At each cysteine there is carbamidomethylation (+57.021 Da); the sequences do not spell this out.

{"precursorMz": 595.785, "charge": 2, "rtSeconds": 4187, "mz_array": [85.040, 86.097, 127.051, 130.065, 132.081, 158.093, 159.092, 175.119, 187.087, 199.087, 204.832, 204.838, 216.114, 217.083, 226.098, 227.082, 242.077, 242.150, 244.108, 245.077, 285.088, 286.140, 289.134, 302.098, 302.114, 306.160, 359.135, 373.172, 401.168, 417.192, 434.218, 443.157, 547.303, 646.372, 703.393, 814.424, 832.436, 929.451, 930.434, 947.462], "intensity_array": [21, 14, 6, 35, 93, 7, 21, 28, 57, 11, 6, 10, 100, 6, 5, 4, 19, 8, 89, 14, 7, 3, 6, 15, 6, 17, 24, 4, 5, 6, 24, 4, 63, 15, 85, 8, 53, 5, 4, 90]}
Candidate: GWDEGVLQMR
Confidence in the match: firm
Modifications: none | Chemical formula: C51H79N15O16S | Calculated mass: 1189.5550 Da | Matched intensity: 72% | Backbone bonds with an ion: 8 of 9 | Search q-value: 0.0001
Fragment assignments:
86.097,imm. L/I
158.093,y1-NH3
159.092,imm. W
175.119,y1
216.114,a2
217.083,internal DE-CO
226.098,b2-H2O
242.150,internal LQ
244.108,b2
245.077,internal DE
286.140,internal EGV
289.134,y2-NH3
302.098,internal DEG
302.114,internal WD
306.160,y2
359.135,b3
401.168,internal DEGV
417.192,y3-NH3
434.218,y3
547.303,y4
646.372,y5
703.393,y6
814.424,y7-H2O
832.436,y7
929.451,y8-H2O
930.434,y8-NH3
947.462,y8

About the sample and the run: Peptides were generated by digestion with trypsin. Note that the instrument was Q Exactive.